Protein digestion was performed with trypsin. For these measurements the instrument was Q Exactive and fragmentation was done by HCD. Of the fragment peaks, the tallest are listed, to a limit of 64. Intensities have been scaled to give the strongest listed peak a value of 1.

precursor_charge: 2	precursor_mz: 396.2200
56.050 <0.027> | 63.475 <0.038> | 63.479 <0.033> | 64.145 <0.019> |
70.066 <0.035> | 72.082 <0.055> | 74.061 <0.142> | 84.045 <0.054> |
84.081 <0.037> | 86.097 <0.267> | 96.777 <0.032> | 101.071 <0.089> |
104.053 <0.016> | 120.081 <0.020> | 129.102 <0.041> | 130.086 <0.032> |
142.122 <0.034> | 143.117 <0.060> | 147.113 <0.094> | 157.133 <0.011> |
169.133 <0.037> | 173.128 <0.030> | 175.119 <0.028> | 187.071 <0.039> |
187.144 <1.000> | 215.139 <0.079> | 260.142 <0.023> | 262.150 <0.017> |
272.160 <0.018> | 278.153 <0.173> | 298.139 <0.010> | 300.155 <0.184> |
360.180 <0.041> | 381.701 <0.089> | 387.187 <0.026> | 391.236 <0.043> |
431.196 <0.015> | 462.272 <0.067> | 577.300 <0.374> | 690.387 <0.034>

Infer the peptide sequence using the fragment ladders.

The precursor sits at m/z 396.2200 with charge 2+, so the neutral mass is 790.425 Da.

Starting from water plus a proton (19.018), the y series reads from the C-terminus:
y1 147.113: +128.095 = K
y2 278.153: +131.040 = M
y3 391.236: +113.083 = L/I
y4 462.272: +71.036 = A
y5 577.300: +115.028 = D
y6 690.387: +113.087 = L/I
Delta mass, final y ion to intact peptide (MH+): 101.05 = T

Matched to TIDALMK, 790.426 Da calc. The mass differences alone cannot distinguish L from I.

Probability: 0.99
Marked peaks: [(74.06, "a1"), (84.08, "imm K-NH3"), (86.10, "imm L/I"), (104.05, "imm M"), (129.10, "y1-H2O"), (130.09, "y1-NH3"), (147.11, "y1"), (187.07, "DA internal"), (187.14, "a2"), (215.14, "b2"), (260.14, "y2-H2O"), (278.15, "y2"), (300.16, "IDA internal"), (391.24, "y3"), (431.20, "DALM internal"), (462.27, "y4"), (577.30, "y5"), (690.39, "y6")]